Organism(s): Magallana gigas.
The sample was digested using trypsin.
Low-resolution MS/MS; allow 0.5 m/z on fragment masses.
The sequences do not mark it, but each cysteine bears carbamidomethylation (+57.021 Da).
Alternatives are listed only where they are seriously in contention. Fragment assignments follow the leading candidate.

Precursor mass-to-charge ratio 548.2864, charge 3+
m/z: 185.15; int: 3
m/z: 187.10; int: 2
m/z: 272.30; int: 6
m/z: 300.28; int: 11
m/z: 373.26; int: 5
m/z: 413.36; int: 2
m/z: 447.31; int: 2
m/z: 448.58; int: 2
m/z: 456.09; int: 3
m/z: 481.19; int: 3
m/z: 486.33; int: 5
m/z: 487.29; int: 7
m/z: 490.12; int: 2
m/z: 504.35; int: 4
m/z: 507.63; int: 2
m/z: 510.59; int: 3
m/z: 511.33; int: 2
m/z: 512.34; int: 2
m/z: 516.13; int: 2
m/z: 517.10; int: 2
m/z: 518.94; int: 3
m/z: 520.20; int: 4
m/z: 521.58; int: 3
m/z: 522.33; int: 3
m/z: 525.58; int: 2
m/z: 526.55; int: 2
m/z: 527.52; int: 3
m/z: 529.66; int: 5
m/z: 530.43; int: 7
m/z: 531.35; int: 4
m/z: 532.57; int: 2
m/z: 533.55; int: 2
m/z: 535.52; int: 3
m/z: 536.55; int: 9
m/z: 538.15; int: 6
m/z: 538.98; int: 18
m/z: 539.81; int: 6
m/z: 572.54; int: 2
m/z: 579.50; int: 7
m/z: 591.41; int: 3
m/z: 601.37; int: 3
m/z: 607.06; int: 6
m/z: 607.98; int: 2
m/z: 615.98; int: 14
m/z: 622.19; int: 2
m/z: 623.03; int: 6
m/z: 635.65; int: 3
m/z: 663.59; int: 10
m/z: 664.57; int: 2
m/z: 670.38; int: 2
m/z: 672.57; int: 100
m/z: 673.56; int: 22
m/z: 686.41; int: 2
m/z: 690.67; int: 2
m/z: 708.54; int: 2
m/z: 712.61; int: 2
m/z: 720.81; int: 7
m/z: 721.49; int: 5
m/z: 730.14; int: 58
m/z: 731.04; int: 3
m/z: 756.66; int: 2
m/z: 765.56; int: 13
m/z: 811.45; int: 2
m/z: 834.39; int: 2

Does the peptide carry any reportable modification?
No, there is none to report.

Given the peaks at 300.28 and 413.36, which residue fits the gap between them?
The spacing comes out at 113.08. That corresponds to leucine or isoleucine (L/I), residue mass 113.08.

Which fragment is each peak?
373.26: y(3) +TPR; 486.33: y(4) +L; 601.37: y(5) +D; 730.14: y(6) +E; 487.29: y(8)^2+ +DK; 615.98: y(10)^2+ +QE; 672.57: y(11)^2+ +L; 765.56: y(12)^2+ +W; 300.28: b(2) +LW; 413.36: b(3) +L; 670.38: b(5) +QE; 663.59: y(11)-H2O^2+; 731.04: y(6) 13C

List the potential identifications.
1. LWLQEDKEDLTPR - 99%

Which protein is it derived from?
Nucleoside diphosphate-linked moiety X motif 6 (A0A8W8LM79), residues 112 to 124 (shared; other genes: 2).

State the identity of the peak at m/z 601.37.
Ion: y(5). m/z: 601.37. Corresponds to the last 5 residues (DLTPR), charge 1+.